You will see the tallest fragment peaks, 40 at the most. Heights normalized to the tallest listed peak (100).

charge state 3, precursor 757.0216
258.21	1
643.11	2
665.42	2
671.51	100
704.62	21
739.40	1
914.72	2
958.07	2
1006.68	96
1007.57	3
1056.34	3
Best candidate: SAVPSGASTGVYEAC[+57.0215]ELRDGDK (60%)
Precursor neutral mass: 2268.043 Da
Explained peaks: 258.21 [b3], 671.51 [y19^3+], 704.62 [y20^3+], 958.07 [y18^2+], 1006.68 [y19^2+], 1056.34 [y20^2+]

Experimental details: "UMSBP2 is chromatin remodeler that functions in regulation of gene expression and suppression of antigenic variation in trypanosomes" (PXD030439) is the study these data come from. Taxonomy: Trypanosoma brucei. Recorded for this sample: material: cell lysate; treatment: affinity pull-down with TbUMSBP2 bait; extract: high-salt eluate, SDS-PAGE gel band, tryptic digest. For digestion, trypsin was used. Note that the data were acquired on LTQ Orbitrap with CID fragmentation. Expect fragment mass errors of up to 0.5 m/z.